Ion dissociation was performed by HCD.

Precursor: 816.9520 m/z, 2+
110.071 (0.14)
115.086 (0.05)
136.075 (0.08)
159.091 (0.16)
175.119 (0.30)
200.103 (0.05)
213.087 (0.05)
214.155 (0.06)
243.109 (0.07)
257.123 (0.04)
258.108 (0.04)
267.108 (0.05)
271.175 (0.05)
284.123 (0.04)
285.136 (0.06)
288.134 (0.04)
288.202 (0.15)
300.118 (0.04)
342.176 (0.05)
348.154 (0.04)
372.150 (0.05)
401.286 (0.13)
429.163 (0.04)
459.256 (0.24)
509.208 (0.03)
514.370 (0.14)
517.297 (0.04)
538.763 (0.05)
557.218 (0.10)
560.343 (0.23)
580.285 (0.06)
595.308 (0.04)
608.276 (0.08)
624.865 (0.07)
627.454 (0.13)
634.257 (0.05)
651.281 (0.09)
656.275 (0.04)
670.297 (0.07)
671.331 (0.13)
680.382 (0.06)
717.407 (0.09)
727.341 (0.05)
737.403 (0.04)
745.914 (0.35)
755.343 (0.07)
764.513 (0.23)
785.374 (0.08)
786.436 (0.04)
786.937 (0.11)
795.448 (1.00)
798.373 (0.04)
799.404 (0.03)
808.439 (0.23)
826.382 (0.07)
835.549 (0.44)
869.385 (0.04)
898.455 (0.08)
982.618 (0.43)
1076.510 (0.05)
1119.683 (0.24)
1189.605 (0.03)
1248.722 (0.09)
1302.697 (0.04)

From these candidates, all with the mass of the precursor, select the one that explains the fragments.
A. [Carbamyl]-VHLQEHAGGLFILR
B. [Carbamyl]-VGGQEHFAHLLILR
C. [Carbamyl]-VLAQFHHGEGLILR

Answer: B

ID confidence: 0.99
Annotation:
- 110.07: immonium H
- 115.09: a1
- 175.12: y1
- 200.10: b2
- 243.11: internal GGQ
- 257.12: b3
- 258.11: internal QE
- 267.11: internal EH
- 271.18: y2-NH3
- 285.14: internal HF
- 288.20: y2
- 372.15: internal GGQE
- 401.29: y3
- 514.37: y4
- 560.34: y9++
- 624.87: y10++
- 627.45: y5
- 634.26: b6-NH3
- 651.28: b6
- 680.38: y11-NH3++
- 717.41: y12++
- 737.40: y13-NH3++
- 745.91: y13++
- 764.51: y6
- 808.44: precursor-NH3++
- 835.55: y7
- 869.39: b8
- 982.62: y8
- 1119.68: y9
- 1248.72: y10
Likely co-fragmented peptide: QLYNKYPDAVATWLNPDPSQK, 3+, precursor 816.75. Ions: y4 459.26, y6 671.33, y7 785.37, y8 898.46